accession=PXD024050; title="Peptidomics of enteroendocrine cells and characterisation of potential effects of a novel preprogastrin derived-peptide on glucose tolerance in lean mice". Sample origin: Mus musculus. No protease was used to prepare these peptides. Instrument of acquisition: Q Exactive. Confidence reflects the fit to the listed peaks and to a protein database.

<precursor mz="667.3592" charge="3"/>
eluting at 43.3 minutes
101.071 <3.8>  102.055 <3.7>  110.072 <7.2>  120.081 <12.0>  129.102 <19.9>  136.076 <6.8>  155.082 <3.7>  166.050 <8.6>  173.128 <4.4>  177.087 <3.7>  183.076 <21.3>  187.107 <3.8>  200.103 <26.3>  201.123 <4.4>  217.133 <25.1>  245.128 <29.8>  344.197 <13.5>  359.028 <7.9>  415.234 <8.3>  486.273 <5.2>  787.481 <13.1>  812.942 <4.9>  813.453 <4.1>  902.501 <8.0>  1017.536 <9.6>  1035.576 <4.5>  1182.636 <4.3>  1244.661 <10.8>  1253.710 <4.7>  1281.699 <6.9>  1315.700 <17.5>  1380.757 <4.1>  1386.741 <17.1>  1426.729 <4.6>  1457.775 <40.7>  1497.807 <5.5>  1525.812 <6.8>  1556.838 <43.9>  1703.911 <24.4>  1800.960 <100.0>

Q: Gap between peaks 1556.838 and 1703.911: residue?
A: With a residue mass of 147.068, phenylalanine (F) matches the gap of 147.073.

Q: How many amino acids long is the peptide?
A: 19 amino acid residues.

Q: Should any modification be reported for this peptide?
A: No modifications to list.

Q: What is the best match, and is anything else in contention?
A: AQPFVAAANIDDKRQVVSA [confident, 99%]

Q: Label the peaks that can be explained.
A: y2+ = 177.09, y7+ = 787.48, y8+ = 902.50, y9+ = 1017.54, y11+ = 1244.66, y12+ = 1315.70, y13+ = 1386.74, y14+ = 1457.78, y15+ = 1556.84, y16+ = 1703.91, y17+ = 1800.96, b2+ = 200.10, b2-NH3+ = 183.08, VS internal = 187.11, PF-CO internal = 217.13, PF internal = 245.13, PFV internal = 344.20, PFVA internal = 415.23, PFVAA internal = 486.27, imm(Q) = 101.07, imm(F) = 120.08

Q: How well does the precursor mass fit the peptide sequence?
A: +3.5 ppm, based on a calculated m/z of 667.3568.